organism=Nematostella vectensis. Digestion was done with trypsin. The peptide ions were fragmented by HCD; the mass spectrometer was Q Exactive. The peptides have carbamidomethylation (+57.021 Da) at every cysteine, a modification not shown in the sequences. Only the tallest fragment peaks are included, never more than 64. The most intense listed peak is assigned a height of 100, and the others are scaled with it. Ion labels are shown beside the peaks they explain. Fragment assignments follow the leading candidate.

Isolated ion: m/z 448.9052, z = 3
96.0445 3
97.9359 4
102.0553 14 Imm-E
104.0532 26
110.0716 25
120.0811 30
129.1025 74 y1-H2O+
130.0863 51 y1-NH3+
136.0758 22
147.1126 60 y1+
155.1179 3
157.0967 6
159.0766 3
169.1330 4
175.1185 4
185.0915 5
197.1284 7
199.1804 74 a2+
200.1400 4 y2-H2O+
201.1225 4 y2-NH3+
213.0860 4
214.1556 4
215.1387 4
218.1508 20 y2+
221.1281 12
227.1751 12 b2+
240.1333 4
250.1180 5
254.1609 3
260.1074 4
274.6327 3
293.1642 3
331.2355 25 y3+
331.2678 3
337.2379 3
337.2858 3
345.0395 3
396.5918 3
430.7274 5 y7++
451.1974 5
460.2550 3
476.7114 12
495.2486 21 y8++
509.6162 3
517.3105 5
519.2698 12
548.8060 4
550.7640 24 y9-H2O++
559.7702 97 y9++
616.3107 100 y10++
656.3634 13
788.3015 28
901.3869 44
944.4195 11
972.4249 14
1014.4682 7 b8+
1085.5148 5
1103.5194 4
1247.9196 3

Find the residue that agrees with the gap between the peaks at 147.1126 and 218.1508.
Measured gap 71.0382 versus residue mass 71.0371: a match to alanine (A).

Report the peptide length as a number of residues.
11 amino acid residues.

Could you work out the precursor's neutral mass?
With 1.00728 as the proton mass, (m/z − 1.00728) × 3 = 1343.694 Da.

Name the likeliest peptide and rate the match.
IIEEREEDLAK (near certain)

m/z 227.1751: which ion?
mz=227.1751; ion=b2+; description=the first 2 residues (II), charge 1+

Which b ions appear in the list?
b2 and b8.